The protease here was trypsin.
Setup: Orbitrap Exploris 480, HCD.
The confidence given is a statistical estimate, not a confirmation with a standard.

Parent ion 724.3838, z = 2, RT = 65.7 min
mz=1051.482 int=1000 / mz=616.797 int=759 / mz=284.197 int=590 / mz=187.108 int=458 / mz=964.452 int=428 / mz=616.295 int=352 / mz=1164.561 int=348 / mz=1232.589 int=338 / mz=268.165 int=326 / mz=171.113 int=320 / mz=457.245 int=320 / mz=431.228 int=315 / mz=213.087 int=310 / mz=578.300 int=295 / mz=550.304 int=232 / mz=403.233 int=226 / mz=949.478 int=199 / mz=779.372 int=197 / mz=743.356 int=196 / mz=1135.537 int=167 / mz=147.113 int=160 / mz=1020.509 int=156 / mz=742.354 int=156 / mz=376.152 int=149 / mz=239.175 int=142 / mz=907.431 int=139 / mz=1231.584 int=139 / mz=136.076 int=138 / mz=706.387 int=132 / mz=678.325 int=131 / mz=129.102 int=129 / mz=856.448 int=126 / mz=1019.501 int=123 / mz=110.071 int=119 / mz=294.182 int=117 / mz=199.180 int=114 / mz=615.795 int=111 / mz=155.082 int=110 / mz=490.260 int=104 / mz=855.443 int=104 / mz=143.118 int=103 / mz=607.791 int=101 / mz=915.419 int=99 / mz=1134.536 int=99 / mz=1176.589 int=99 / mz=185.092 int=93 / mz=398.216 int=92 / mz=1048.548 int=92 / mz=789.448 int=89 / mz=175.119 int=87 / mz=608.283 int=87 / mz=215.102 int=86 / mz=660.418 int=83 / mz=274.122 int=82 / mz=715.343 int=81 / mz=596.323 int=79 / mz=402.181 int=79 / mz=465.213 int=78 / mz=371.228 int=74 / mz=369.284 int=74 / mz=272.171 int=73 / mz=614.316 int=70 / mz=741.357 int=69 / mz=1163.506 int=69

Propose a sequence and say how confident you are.
VAIISGGATGMGGAASK
Conf.: 99%

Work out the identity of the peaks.
129.102 y1-H2O, 143.118 a2, 147.113 y1, 171.113 b2, 284.197 b3, 371.228 int. IISG, 490.260 y6, 678.325 y8, 779.372 y9, 907.431 y11, 964.452 y12, 1051.482 y13, 1164.561 y14
Probable co-eluting peptide: IC[Carbamidomethyl]QVC[Carbamidomethyl]GTGNLSLK [z=2] - 274.122 b2, 402.181 b3, 789.448 y8, 949.478 y9, 1048.548 y10